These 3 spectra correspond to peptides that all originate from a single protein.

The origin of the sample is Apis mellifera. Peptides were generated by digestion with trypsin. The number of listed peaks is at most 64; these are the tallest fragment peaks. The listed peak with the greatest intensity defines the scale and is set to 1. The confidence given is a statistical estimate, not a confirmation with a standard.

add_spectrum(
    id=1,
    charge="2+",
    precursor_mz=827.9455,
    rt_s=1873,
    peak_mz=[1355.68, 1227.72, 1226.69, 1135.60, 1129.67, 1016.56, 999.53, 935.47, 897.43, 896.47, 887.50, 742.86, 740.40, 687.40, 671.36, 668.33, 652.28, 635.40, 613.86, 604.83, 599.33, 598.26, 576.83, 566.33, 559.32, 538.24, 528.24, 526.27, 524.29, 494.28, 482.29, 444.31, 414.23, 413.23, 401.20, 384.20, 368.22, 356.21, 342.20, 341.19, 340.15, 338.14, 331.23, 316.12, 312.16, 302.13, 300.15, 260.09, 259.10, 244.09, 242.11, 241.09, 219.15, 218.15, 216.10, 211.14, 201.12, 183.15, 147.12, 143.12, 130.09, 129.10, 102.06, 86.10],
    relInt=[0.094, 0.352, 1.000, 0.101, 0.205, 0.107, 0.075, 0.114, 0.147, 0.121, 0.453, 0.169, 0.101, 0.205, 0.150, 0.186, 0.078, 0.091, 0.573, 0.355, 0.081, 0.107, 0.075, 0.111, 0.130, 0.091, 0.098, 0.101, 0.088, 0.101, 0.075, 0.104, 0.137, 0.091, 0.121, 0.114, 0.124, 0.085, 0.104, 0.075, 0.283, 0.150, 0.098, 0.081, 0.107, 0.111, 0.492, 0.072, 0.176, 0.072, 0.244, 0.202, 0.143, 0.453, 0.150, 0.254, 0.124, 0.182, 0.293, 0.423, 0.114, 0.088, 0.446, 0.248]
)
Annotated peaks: 147.12 (y1 +K); 218.15 (y2 +A); 331.23 (y3 +L); 444.31 (y4 +L); 687.40 (y6 +QD); 887.50 (y8 +SL); 1016.56 (y9 +E); 1129.67 (y10 +L); 1226.69 (y11 +P); 613.86 (y11++); 300.15 (b3 +GIE); 526.27 (b5 +EP); 130.09 (y1-NH3); 201.12 (y2-NH3); 999.53 (y9-NH3); 604.83 (y11-H2O++); 143.12 (a2); 216.10 (int QD-CO); 244.09 (int QD); 259.10 (int EE); 342.20 (int DLL); 86.10 (immonium L/I); 102.06 (immonium E); 219.15 (y2 iso1)
Candidates:
- GIEEPLESLQDLLAK, 0.99

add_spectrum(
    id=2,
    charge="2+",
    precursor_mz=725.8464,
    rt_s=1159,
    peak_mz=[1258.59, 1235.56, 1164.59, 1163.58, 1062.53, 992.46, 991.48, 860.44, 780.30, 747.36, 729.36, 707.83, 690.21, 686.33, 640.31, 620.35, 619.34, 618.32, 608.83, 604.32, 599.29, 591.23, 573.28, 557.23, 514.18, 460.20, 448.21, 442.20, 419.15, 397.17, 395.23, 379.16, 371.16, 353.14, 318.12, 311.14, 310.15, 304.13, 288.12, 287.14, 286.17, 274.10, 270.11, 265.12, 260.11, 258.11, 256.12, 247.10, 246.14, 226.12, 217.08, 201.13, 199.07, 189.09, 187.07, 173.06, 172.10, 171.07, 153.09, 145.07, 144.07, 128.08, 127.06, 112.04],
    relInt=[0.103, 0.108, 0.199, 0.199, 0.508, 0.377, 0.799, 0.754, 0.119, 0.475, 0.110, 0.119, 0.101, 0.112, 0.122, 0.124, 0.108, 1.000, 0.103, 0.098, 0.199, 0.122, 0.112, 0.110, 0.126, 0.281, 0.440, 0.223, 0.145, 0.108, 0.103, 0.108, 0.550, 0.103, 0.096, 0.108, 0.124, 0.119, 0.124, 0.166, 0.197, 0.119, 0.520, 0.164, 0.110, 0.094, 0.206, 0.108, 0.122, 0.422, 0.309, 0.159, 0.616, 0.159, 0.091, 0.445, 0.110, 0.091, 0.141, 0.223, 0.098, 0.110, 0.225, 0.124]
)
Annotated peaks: 448.21 (y4); 618.32 (y6 +GL); 747.36 (y7 +E); 860.44 (y8 +I); 991.48 (y9 +M); 1062.53 (y10 +A); 1163.58 (y11 +T); 217.08 (b2 +DT); 288.12 (b3 +A); 460.20 (b5 +TA); 591.23 (b6 +M); 287.14 (y2-NH3); 729.36 (y7-H2O); 573.28 (y11-H2O++); 199.07 (b2-H2O); 270.11 (b3-H2O); 371.16 (b4-H2O); 442.20 (b5-H2O); 187.07 (int EG); 274.10 (int SGE); 304.13 (int TAM); 1164.59 (y11 iso1)
Candidates:
- DTATAMIEGLSGER, 0.99

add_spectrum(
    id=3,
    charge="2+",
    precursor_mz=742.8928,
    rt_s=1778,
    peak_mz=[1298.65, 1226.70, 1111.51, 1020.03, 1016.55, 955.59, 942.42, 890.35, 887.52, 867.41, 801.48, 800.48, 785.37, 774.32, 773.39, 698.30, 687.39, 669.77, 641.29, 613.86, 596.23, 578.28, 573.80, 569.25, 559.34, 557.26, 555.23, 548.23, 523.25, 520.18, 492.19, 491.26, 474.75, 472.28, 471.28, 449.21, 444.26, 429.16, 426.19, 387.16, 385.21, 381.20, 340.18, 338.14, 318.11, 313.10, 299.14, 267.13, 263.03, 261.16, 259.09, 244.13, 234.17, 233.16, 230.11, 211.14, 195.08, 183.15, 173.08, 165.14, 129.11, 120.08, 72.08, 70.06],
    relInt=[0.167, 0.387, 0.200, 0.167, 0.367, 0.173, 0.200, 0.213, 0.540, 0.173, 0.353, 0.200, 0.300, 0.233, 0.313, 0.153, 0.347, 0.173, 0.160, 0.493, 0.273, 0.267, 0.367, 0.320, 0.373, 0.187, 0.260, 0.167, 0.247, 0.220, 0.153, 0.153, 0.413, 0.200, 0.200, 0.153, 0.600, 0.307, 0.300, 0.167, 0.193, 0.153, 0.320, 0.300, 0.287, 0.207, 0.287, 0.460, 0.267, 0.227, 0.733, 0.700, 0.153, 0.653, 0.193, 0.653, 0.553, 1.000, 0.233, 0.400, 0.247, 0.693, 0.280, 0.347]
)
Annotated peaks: 559.34 (y5); 687.39 (y6 +Q); 800.48 (y7 +L); 887.52 (y8 +S); 444.26 (y8++); 1016.55 (y9 +E); 1226.70 (y11 +PL); 613.86 (y11++); 259.09 (b2 +EE); 338.14 (b3-H2O); 340.18 (int EPL); 70.06 (immonium P)
Candidates:
- EEPLESLQDLLAK, 0.99

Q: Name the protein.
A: Dynein heavy chain 8, axonemal (LOC724806, A0A7M7MUP1).